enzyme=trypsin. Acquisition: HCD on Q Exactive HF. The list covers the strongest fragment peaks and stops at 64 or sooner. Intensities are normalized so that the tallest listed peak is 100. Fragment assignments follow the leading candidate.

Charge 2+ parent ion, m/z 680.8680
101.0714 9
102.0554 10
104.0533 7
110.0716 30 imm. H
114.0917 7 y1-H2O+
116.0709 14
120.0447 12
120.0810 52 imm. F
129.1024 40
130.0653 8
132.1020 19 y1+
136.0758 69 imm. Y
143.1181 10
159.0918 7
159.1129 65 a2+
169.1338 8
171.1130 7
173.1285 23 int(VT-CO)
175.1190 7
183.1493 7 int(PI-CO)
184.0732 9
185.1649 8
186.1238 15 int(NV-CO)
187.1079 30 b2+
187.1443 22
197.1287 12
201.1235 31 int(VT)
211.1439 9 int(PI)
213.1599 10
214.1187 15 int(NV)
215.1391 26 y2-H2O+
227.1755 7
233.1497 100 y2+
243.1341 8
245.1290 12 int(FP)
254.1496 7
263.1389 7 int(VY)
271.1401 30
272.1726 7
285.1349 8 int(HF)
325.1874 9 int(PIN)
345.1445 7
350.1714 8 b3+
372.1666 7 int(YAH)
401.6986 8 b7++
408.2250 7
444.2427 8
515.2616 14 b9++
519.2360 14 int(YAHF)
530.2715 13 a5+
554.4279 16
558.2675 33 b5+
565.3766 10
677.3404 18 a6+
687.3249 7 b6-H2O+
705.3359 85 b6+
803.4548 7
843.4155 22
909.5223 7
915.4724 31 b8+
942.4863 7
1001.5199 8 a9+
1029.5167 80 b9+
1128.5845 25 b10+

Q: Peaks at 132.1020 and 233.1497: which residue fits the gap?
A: With a residue mass of 101.0477, threonine (T) matches the gap of 101.0477.

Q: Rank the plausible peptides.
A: SVYAHFPINVTL (prob. 99%)

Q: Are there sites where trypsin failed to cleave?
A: Count: 0.

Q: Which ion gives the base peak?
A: The ion at m/z 233.1497 is y2+, corresponding to the last 2 residues (TL), charge 1+.

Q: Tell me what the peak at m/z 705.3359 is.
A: The identity of the m/z 705.3359 peak is b6+: the first 6 residues (SVYAHF), charge 1+.

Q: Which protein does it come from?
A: Large ribosomal subunit protein uL6 (rpl-9, Q95Y90), residues 92 to 103.